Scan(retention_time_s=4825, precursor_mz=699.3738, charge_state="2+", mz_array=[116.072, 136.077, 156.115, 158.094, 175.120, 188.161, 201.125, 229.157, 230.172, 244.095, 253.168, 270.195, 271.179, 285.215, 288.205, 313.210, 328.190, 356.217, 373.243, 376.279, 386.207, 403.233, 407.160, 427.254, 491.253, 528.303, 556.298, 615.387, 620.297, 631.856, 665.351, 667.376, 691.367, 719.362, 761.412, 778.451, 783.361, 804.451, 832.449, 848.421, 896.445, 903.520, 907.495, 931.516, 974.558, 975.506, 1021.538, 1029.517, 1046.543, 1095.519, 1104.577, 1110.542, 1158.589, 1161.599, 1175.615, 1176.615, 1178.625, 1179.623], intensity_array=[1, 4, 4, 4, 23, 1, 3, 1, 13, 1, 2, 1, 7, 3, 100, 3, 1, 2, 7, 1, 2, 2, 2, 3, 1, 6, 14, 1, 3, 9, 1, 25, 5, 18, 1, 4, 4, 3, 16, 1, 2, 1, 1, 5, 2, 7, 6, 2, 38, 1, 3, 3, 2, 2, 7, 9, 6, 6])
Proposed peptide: (+229.16)-M(+15.99)NEYLVDIR, near certain, 99%
Modifications: a TMT 6/10/11-plex tag on the N-terminus and oxidation on M1; Molecular formula: C58[13C]4H101N14[15N]O19S; Mass error: +7.7 ppm; Bond coverage: 8 of 8; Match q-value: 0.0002; Protein match: Oligopeptide/dipeptide ABC transporter, ATPase subunit (Dhaf_3018, B8FZY0); Organism: Desulfitobacterium hafniense; Measured neutral mass: 1396.733 Da
Peak identities:
imm. Y: 136.077
y1-NH3: 158.094
y1: 175.120
intact tag: 230.172
int. NE: 244.095
y2-H2O: 270.195
y2-NH3: 271.179
y2: 288.205
int. LVD: 328.190
y3-NH3: 386.207
y3: 403.233
int. NEY: 407.160
b2-CH4SO: 427.254
b2: 491.253
b3-CH4SO: 556.298
y5: 615.387
b3: 620.297
precursor-CH4SO++: 667.376
b4-CH4SO: 719.362
y6: 778.451
b4: 783.361
b5-CH4SO: 832.449
b5: 896.445
y7: 907.495
b6-CH4SO: 931.516
y8: 1021.538
b7-CH4SO: 1046.543
b7: 1110.542

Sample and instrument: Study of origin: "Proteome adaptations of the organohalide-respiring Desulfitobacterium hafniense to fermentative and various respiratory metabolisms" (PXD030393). This one is from Desulfitobacterium hafniense DCB-2. Sample details: strain: DCB-2; material: cells; extract: OFF-Gel peptide fraction; fraction: 01. Enzyme used for proteolysis: trypsin. Instrument used: Orbitrap Fusion Lumos. Fragmentation used: HCD.